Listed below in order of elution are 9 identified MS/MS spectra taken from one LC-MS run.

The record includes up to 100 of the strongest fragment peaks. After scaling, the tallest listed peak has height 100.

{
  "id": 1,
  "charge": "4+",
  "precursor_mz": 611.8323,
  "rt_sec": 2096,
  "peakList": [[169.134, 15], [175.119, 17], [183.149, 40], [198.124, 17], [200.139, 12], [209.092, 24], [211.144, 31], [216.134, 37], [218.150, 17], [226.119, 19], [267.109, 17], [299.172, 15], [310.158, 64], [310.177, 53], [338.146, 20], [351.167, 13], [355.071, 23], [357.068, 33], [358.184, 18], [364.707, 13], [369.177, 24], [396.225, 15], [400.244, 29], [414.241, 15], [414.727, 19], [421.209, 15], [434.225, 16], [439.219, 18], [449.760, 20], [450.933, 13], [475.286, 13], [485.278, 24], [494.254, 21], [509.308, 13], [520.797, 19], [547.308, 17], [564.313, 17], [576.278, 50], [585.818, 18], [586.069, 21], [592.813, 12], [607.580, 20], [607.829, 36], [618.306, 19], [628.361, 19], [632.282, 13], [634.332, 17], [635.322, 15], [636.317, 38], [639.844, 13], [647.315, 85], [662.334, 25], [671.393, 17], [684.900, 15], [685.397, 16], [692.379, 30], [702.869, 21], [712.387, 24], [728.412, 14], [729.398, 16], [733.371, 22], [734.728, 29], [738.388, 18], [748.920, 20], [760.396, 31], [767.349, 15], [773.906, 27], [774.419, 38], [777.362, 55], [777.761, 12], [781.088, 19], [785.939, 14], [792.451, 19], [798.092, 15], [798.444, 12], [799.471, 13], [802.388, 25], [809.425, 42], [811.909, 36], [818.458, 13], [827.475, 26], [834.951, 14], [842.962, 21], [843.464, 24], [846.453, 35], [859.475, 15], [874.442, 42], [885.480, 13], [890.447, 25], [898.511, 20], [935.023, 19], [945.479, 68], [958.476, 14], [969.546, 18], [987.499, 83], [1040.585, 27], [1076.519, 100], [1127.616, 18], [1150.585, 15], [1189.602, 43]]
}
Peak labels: 198.124 = SK-H2O internal | 216.134 = SK internal | 226.119 = b2-NH3 | 267.109 = HE internal | 299.172 = ANI internal | 310.177 = y2 | 338.146 = AHE internal | 364.707 = b6++ | 414.241 = b7++ | 421.209 = y3-H2O | 439.219 = y3 | 449.760 = b8++ | 485.278 = b9++ | 520.797 = b10++ | 564.313 = b11++ | 576.278 = y4 | 607.580 = prec-NH3++++ | 607.829 = prec-NH3++++ isotope | 628.361 = b12++ | 647.315 = y5 | 684.900 = b13++ | 685.397 = b13++ isotope | 702.869 = y12++ | 712.387 = b20+++ | 728.412 = b6 | 734.728 = y20+++ | 738.388 = y13++ | 760.396 = y6 | 773.906 = y14++ | 785.939 = b15++ | 809.425 = y15++ | 827.475 = b7 | 842.962 = b16++ | 843.464 = b16++ isotope | 874.442 = y7 | 898.511 = b8 | 935.023 = b18++ | 945.479 = y8 | 969.546 = b9 | 1040.585 = b10 | 1076.519 = y9 | 1127.616 = b11 | 1189.602 = y10
ID: NKERISVAAASKIMANIAHEYK
Match confidence: 99%
Taxon: Drosophila melanogaster | Measured neutral mass: 2443.300 Da

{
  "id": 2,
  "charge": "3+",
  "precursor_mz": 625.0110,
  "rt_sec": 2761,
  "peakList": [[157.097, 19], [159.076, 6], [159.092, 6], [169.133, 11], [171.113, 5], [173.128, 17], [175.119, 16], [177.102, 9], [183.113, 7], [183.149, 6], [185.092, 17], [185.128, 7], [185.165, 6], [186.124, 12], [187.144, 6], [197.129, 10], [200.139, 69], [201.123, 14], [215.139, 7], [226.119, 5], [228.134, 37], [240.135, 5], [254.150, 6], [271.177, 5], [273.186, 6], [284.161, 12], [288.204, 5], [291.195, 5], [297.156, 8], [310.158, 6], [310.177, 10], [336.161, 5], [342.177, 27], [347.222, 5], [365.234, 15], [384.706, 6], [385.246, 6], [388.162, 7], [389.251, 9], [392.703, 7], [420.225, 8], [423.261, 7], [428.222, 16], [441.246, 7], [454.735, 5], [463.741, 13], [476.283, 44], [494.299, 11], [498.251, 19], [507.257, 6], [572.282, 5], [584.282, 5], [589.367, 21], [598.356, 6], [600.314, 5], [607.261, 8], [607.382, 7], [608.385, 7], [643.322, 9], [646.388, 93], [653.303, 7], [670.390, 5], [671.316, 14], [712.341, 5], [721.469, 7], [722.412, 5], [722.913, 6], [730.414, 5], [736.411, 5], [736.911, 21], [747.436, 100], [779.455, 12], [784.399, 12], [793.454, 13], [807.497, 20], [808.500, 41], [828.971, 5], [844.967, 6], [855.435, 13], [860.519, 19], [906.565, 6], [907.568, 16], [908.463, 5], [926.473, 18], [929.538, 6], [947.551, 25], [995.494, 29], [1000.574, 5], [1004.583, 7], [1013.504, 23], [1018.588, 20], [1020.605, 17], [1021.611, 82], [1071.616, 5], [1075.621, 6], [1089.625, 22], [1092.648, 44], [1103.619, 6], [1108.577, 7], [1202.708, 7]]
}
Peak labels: 157.097 = a2 | 159.076 = AS internal | 169.133 = PV-CO internal | 171.113 = GL internal | 173.128 = SL-CO internal | 175.119 = y1 | 183.113 = SL-H2O internal | 185.092 = b2 | 185.128 = LA internal | 186.124 = y3-H2O++ | 187.144 = LT-CO internal | 197.129 = PV internal | 201.123 = SL internal | 215.139 = LT internal | 271.177 = y2-NH3 | 284.161 = b3 | 288.204 = y2 | 336.161 = b6++ | 385.246 = LTGL internal | 388.162 = YSH internal | 389.251 = y3 | 392.703 = b7++ | 428.222 = b8++ | 454.735 = b9-H2O++ | 463.741 = b9++ | 476.283 = y4 | 498.251 = b10-H2O++ | 507.257 = b10++ | 584.282 = PVYSH internal | 589.367 = y5 | 643.322 = a6 | 646.388 = y6 | 653.303 = b6-H2O | 670.390 = y13++ | 671.316 = b6 | 730.414 = y7-NH3 | 747.436 = y7 | 784.399 = b7 | 844.967 = y16++ | 855.435 = b8 | 860.519 = y8 | 908.463 = b9-H2O | 926.473 = b9 | 929.538 = y9-H2O | 947.551 = y9 | 995.494 = b10-H2O | 1000.574 = y10-H2O | 1013.504 = b10 | 1018.588 = y10 | 1071.616 = y11-H2O | 1089.625 = y11 | 1108.577 = b11-H2O | 1202.708 = y12
ID: SPVYSHLAASLTGLSTIR
Match confidence: 99%
Measured neutral mass: 1872.011 Da

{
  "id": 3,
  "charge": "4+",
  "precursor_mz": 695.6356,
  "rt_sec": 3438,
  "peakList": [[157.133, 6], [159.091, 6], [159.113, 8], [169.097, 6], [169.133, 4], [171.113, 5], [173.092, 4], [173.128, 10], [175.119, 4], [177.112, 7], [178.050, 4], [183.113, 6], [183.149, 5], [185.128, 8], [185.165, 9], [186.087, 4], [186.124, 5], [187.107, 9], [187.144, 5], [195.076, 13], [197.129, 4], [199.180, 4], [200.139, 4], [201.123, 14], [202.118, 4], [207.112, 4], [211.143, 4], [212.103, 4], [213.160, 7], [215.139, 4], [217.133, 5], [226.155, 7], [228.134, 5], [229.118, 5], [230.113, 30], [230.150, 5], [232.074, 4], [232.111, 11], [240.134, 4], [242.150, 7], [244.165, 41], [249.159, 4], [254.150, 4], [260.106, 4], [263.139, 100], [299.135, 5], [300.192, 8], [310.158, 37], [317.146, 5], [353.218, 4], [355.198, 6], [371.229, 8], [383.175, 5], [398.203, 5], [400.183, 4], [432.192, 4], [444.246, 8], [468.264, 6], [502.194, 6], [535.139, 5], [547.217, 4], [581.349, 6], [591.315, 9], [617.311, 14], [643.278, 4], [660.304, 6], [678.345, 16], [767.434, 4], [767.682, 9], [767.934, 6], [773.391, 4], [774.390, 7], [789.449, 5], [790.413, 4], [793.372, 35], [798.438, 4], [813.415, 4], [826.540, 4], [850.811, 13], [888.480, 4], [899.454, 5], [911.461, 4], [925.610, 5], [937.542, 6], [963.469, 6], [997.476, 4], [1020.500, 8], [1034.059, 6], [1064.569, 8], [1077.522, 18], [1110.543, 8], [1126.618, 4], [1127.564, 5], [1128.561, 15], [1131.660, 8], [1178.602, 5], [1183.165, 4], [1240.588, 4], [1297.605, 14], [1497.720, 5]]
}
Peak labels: 187.107 = y3++ | 202.118 = a2 | 212.103 = b2-H2O | 226.155 = y2-H2O | 228.134 = GGI internal | 230.113 = b2 | 244.165 = y2 | 299.135 = b3-H2O | 300.192 = SVL internal | 317.146 = b3 | 355.198 = y3-H2O | 371.229 = SVLA internal | 398.203 = b4-H2O | 444.246 = y4 | 591.315 = y5 | 678.345 = y6 | 793.372 = y7 | 813.415 = y16++ | 850.811 = y25+++ | 937.542 = b19++ | 1020.500 = y10 | 1034.059 = y20++ | 1077.522 = y11 | 1240.588 = y12 | 1297.605 = y13 | 1497.720 = y15
ID: TQSVLALTKLVKTVGYGGGIDSFAEPK
Match confidence: 99%
Taxon: Drosophila melanogaster | Measured neutral mass: 2778.513 Da

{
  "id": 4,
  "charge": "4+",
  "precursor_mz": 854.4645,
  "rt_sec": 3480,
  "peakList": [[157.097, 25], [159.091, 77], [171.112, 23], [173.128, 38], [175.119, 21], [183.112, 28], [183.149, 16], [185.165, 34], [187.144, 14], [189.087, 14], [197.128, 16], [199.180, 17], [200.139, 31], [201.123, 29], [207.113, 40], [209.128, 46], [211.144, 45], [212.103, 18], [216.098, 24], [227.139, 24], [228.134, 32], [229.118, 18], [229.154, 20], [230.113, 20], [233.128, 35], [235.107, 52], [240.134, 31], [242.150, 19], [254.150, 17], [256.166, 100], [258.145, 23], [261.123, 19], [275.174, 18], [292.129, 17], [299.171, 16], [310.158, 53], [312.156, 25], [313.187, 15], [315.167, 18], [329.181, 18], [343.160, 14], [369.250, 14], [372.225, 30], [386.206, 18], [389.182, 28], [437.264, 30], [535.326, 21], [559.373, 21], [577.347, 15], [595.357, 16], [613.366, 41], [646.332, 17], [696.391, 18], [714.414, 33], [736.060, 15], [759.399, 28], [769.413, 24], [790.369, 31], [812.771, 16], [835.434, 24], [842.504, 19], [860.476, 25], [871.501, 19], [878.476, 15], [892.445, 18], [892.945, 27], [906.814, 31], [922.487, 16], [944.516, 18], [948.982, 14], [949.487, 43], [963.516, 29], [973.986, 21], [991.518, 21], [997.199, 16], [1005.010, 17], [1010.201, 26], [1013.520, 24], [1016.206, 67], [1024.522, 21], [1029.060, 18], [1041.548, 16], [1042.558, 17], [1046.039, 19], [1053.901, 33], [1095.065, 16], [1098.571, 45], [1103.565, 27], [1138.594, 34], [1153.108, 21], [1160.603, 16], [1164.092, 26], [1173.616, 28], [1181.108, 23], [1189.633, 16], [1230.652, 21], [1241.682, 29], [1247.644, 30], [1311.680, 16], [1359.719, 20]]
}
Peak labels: 157.097 = b2 | 216.098 = GTG internal | 242.150 = AIG internal | 256.166 = b3 | 258.145 = y2-NH3 | 275.174 = y2 | 329.181 = IGTG internal | 369.250 = b4 | 386.206 = y3-NH3 | 613.366 = y5 | 714.414 = y6 | 842.504 = y7 | 906.814 = y24+++ | 944.516 = y25+++ | 963.516 = y26+++ | 997.199 = y27+++ | 1016.206 = y28+++ | 1024.522 = y17++ | 1042.558 = b21-NH3++ | 1053.901 = y29+++ | 1173.616 = y20++ | 1359.719 = y24++
ID: GVVIGTGLSTAIGKIRTEMSETEEIKTPLQQK
Match confidence: 90%
Taxon: Drosophila melanogaster | Measured neutral mass: 3413.829 Da

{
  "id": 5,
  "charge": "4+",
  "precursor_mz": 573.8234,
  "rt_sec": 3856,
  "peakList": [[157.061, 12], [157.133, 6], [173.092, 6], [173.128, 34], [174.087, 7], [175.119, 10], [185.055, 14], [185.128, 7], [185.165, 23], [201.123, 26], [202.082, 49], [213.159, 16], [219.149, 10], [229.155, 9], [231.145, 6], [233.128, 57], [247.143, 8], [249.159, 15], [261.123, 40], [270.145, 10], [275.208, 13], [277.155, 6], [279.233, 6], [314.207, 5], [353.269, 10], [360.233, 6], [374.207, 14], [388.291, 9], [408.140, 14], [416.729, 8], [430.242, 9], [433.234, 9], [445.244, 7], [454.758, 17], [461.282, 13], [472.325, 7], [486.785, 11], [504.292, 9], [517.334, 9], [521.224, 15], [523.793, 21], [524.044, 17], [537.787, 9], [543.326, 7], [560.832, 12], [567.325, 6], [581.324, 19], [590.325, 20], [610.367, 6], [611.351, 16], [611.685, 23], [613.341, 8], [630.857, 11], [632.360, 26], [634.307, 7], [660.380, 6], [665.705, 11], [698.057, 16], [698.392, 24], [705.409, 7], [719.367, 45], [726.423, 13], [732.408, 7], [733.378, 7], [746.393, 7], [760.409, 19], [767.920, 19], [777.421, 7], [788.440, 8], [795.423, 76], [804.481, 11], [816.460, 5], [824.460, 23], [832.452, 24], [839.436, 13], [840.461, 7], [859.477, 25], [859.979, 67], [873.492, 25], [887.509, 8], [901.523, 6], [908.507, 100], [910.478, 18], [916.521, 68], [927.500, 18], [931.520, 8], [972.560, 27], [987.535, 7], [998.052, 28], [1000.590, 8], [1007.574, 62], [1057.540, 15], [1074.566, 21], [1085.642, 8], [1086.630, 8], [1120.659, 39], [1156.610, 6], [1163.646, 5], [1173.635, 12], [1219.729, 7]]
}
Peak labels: 173.128 = a2 | 175.119 = y1 | 201.123 = b2 | 231.145 = y4++ | 360.233 = y3 | 374.207 = PYL internal | 416.729 = y7++ | 445.244 = PYLA internal | 461.282 = y4 | 523.793 = y18++++ | 524.044 = y18++++ isotope | 590.325 = y5 | 611.351 = y16+++ | 611.685 = y16+++ isotope | 665.705 = y17+++ | 698.057 = y18+++ | 698.392 = y18+++ isotope | 719.367 = y6 | 732.408 = y12++ | 767.920 = y13++ | 824.460 = y14++ | 832.452 = y7 | 859.979 = y15++ | 916.521 = y16++ | 931.520 = y8 | 998.052 = y17++ | 1086.630 = b10
ID: VTPYLALARTFQVIEETKGR
Match confidence: 99%
Taxon: Drosophila melanogaster | Measured neutral mass: 2291.264 Da

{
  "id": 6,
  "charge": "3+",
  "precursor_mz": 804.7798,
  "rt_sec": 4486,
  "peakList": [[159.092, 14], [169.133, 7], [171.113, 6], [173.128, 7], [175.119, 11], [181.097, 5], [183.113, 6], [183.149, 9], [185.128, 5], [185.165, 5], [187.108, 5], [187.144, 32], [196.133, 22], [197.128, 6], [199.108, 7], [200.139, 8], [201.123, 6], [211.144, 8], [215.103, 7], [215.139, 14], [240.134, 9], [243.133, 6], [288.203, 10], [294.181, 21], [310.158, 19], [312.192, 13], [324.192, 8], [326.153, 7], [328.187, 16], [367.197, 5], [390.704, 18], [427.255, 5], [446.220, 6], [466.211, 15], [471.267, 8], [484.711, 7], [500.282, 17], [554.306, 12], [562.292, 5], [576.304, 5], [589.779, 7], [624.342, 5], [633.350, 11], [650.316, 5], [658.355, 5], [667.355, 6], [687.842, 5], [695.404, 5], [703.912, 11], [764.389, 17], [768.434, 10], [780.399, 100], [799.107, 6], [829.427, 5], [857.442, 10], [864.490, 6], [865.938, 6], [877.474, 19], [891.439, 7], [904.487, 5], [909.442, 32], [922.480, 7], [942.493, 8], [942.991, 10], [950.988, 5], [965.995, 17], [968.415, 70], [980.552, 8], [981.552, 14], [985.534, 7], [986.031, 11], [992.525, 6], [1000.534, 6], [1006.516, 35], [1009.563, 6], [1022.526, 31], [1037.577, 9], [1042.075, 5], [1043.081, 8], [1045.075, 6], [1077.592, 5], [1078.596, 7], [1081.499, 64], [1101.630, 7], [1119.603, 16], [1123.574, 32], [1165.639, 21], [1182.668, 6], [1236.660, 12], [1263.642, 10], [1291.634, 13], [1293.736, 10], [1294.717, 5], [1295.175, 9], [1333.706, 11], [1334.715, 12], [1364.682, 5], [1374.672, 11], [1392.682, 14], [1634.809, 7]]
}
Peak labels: 175.119 = y1 | 183.113 = a2 | 324.192 = b3 | 633.350 = y5 | 695.404 = b12-NH3++ | 703.912 = b12++ | 764.389 = y6 | 768.434 = b13++ | 799.107 = prec-NH3+++ | 877.474 = y7 | 981.552 = b17-NH3++ | 1006.516 = y8 | 1009.563 = y16++ | 1037.577 = b9 | 1045.075 = y17++ | 1119.603 = y9 | 1165.639 = b10 | 1293.736 = b11
ID: (pyro)-QVIAELRMLQKIELMAKQMR
Match confidence: 99%
Measured neutral mass: 2411.318 Da

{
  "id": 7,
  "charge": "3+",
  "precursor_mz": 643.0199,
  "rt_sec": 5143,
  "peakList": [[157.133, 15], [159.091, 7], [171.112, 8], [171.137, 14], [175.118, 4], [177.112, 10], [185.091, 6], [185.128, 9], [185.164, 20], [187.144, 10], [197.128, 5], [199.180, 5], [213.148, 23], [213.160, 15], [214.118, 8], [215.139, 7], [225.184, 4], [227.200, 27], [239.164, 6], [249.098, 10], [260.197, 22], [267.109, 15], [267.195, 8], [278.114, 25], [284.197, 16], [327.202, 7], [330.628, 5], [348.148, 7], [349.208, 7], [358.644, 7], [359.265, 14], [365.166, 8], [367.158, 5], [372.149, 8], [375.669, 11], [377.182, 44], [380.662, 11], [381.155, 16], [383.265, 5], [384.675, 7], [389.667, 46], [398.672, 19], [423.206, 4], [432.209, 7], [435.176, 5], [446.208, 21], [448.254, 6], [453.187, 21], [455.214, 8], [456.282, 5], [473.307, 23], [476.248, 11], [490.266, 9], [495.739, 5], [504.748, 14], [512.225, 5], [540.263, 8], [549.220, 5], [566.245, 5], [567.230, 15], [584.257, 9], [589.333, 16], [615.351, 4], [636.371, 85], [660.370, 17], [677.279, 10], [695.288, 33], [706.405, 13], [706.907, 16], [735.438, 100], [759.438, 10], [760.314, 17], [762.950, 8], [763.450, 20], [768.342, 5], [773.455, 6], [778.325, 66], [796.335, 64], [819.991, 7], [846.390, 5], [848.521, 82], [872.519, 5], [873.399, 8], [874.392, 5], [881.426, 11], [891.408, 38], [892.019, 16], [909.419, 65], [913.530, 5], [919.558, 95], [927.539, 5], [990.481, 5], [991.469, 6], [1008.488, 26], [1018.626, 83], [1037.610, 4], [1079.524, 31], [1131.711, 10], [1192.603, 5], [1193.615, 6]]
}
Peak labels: 157.133 = AL-CO internal | 159.091 = W immonium | 171.112 = VA internal | 185.128 = AL internal | 185.164 = IV-CO internal | 187.144 = TI-CO internal | 197.128 = TI-H2O internal | 213.160 = IV internal | 214.118 = NV internal | 215.139 = TI internal | 249.098 = b2-H2O | 260.197 = y2 | 267.109 = b2 | 278.114 = YN internal | 284.197 = IVA internal | 327.202 = NVL internal | 348.148 = b5++ | 359.265 = y3 | 377.182 = VYN internal | 383.265 = VALV internal | 389.667 = b6-H2O++ | 398.672 = b6++ | 435.176 = b3-H2O | 446.208 = b7-H2O++ | 453.187 = b3 | 455.214 = b7++ | 456.282 = y4-NH3 | 473.307 = y4 | 476.248 = VYNV internal | 490.266 = LVYN internal | 495.739 = b8-H2O++ | 504.748 = b8++ | 540.263 = b9++ | 549.220 = b4-H2O | 566.245 = HWNQ internal | 567.230 = b4 | 636.371 = y5 | 677.279 = b5-H2O | 695.288 = b5 | 735.438 = y6 | 768.342 = a6 | 778.325 = b6-H2O | 796.335 = b6 | 848.521 = y7 | 881.426 = a7 | 891.408 = b7-H2O | 909.419 = b7 | 919.558 = y8 | 990.481 = b8-H2O | 991.469 = b8-NH3 | 1008.488 = b8 | 1018.626 = y9 | 1079.524 = b9 | 1131.711 = y10 | 1192.603 = b10 | 1193.615 = b10 isotope
ID: EHWNQTIVALVYNVLK
Match confidence: 99%
Taxon: Drosophila melanogaster | Measured neutral mass: 1926.038 Da

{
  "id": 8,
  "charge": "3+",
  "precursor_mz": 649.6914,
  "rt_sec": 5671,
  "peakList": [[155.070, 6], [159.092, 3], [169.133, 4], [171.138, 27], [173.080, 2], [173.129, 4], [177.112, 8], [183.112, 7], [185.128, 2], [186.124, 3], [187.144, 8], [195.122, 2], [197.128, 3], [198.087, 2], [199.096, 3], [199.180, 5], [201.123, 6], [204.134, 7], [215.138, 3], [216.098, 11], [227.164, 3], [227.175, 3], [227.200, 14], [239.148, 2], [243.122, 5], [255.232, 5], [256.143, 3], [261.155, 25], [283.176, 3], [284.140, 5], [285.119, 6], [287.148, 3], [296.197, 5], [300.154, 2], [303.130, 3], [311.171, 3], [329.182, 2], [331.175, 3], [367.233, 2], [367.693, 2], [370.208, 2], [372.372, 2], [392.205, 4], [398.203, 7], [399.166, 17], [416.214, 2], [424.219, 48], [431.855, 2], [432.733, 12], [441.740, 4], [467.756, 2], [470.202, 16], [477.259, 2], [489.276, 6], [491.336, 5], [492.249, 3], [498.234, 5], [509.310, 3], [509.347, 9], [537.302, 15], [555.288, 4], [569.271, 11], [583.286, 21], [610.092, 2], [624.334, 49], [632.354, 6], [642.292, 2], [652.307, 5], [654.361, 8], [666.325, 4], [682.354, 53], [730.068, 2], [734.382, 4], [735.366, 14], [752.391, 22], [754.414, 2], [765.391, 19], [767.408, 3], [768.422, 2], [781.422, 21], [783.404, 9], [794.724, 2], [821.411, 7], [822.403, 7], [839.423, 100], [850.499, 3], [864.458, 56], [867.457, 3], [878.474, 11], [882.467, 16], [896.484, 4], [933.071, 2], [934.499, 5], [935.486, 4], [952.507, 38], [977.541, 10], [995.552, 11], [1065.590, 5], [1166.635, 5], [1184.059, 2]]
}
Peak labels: 159.092 = W immonium | 169.133 = a2 | 173.129 = VT-CO internal | 183.112 = VT-H2O internal | 185.128 = AL internal | 186.124 = y2-H2O | 187.144 = TL-CO internal | 197.128 = b2 | 198.087 = SQ-H2O internal | 199.180 = LL-CO internal | 201.123 = VT internal | 204.134 = y2 | 215.138 = TL internal | 216.098 = SQ internal | 227.175 = LL internal | 256.143 = PW-CO internal | 261.155 = y3 | 284.140 = PW internal | 285.119 = SQS-H2O internal | 300.154 = DAL internal | 303.130 = SQS internal | 311.171 = LSQ-H2O internal | 329.182 = LSQ internal | 367.693 = y7-H2O++ | 399.166 = PWD internal | 416.214 = LSQS internal | 424.219 = y4 | 467.756 = y9-H2O++ | 470.202 = PWDA internal | 498.234 = b4 | 537.302 = y5 | 569.271 = b5 | 583.286 = PWDAL internal | 624.334 = y6 | 654.361 = a6 | 682.354 = b6 | 734.382 = y7-H2O | 735.366 = y7-NH3 | 752.391 = y7 | 781.422 = b7 | 821.411 = y8-H2O | 822.403 = y8-NH3 | 839.423 = y8 | 864.458 = b8-H2O | 867.457 = y16-NH3++ | 882.467 = b8 | 934.499 = y9-H2O | 935.486 = y9-NH3 | 952.507 = y9 | 977.541 = b9-H2O | 995.552 = b9 | 1065.590 = y10 | 1166.635 = y11
ID: VPWDALVTLLSQSIYGGK
Match confidence: 99%
Taxon: Drosophila melanogaster | Measured neutral mass: 1946.052 Da

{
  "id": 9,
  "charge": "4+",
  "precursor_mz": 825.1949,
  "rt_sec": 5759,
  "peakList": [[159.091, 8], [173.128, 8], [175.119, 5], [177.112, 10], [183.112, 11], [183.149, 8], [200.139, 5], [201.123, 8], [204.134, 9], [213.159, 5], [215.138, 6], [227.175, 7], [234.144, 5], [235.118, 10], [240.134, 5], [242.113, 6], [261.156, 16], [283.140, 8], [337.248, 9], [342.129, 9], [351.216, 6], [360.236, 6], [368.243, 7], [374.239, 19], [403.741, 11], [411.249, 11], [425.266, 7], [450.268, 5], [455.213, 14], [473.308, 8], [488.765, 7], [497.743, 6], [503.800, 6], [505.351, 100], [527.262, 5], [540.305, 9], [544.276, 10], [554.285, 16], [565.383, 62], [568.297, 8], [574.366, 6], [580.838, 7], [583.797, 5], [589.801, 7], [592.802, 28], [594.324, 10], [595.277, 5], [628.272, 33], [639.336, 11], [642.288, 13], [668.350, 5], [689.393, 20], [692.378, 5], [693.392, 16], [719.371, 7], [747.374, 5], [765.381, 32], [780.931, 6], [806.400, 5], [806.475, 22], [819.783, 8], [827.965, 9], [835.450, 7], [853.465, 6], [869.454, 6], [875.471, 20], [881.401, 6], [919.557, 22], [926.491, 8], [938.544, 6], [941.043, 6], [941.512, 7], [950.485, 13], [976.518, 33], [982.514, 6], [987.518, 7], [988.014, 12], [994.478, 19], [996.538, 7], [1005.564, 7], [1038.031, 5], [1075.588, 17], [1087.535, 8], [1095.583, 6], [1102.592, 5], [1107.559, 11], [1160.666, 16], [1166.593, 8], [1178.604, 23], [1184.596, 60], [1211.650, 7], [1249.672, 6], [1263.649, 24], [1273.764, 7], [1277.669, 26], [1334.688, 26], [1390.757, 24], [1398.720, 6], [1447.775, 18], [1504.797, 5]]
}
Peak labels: 159.091 = W immonium | 175.119 = y1 | 183.149 = a2 | 283.140 = PGQ internal | 342.129 = PED internal | 360.236 = y3 | 455.213 = b4 | 488.765 = y8++ | 527.262 = PGQML internal | 540.305 = a5 | 568.297 = b5 | 574.366 = y5 | 639.336 = PEDLLA internal | 689.393 = y6 | 780.931 = y14++ | 835.450 = b8-H2O | 853.465 = b8 | 869.454 = b16++ | 875.471 = y7 | 976.518 = y8 | 987.518 = y18++ | 988.014 = y18++ isotope | 1038.031 = y19++ | 1075.588 = y9 | 1095.583 = b10 | 1263.649 = y11 | 1334.688 = y12 | 1447.775 = y13
ID: LPEDLLATLEKTPGQMLIAGMVTWDLTGKR
Match confidence: 99%
Taxon: Drosophila melanogaster | Measured neutral mass: 3296.750 Da

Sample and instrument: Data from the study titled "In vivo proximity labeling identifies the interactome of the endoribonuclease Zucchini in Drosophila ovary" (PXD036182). Species sampled: Drosophila melanogaster. Experimental condition: material: ovary; genotype: transgenic Zucchini-TurboID; treatment: bait: Zucchini-TurboID; extract: streptavidin-enriched biotinylated peptides. Digestion was done with trypsin. Acquisition details: instrument Orbitrap Eclipse, fragmentation HCD.